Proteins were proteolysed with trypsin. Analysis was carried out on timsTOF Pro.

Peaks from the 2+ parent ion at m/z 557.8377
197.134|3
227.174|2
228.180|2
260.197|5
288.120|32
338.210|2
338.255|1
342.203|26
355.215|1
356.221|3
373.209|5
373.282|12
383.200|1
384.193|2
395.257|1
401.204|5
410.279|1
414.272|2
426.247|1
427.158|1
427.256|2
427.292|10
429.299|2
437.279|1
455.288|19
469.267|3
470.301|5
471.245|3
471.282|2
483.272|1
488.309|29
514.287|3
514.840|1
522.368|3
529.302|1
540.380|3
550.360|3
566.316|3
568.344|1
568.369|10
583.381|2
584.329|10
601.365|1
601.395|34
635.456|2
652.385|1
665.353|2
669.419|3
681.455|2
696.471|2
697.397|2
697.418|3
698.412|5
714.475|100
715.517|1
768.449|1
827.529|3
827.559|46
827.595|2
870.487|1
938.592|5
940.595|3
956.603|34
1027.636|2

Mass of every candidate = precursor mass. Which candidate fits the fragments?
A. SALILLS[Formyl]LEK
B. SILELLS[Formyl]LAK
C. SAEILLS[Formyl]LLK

C
Matched b and y ions by option: 2 for A, 2 for B and 11 for C.

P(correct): 90%
Identified fragments:
y2 260.197
y3 373.282
y4 488.309
y5 601.395
y6 714.475
y7 827.559
y8 956.603
y9 1027.636
b3 288.120
b4 401.204
b5 514.287
y4-H2O 470.301
y4-NH3 471.282
y5-H2O 583.381
y6-H2O 696.471
y8-H2O 938.592
a4 373.209
int(IL) 227.174
int(EIL-H2O) 338.210
int(LLS[Formyl]) 342.203
int(EIL) 356.221
int(AEIL) 427.256
int(ILLS[Formyl]) 455.288